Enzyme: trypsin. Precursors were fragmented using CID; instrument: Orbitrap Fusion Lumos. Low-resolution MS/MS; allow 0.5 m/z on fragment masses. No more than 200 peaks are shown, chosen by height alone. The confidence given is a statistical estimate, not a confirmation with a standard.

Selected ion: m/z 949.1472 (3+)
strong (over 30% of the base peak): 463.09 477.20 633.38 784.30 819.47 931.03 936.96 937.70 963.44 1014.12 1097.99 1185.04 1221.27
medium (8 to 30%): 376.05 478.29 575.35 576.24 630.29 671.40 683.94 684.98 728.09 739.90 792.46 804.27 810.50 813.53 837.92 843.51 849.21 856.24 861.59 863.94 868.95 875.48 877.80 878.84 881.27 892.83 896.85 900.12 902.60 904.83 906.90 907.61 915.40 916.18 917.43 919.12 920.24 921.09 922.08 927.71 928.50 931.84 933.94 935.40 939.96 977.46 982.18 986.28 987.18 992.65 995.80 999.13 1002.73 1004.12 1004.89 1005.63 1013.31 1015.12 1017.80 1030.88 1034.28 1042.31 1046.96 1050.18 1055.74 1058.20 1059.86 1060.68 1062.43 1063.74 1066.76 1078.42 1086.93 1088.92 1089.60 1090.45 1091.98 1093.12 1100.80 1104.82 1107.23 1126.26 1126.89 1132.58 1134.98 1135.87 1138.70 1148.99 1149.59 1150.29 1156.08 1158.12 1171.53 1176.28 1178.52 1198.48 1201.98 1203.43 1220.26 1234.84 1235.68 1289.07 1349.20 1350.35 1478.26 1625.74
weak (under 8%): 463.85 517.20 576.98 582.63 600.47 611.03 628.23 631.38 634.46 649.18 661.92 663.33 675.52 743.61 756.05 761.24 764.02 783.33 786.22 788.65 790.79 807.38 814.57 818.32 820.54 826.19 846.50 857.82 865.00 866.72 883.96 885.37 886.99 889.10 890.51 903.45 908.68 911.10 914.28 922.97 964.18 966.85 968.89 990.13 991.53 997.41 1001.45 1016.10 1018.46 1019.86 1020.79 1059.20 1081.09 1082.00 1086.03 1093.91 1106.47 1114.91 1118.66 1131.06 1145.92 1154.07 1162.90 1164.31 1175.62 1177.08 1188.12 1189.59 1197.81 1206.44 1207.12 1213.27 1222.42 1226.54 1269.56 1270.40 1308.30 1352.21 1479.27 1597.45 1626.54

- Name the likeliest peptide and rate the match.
  [+229.1629]-LITNDEAYAEEFGNETWGVTK[+229.1629]
Certainty: high

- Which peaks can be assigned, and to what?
  y1 = 376.05, y2 = 477.20, y2 13C = 478.29, y3 = 576.24, y4 = 633.38, y4 13C = 634.46, b4 = 671.40, b11^2 or y11-H2O^2 = 739.90, b5 = 786.22, y12^2 or b12^2 = 813.53, y5 = 819.47, y5 13C = 820.54, b6 = 915.40, y6 = 920.24, b15^2 = 963.44, b7 = 986.28, b7 13C = 987.18, b16^2 = 1014.12, b17-H2O^2 = 1097.99, b19^2 = 1185.04, b9-NH3 or y9-NH3 = 1203.43, b20^2 = 1235.68, y12 or b12 = 1625.74

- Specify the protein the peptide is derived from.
  Calreticulin (Calr, P14211), residues 331 to 351.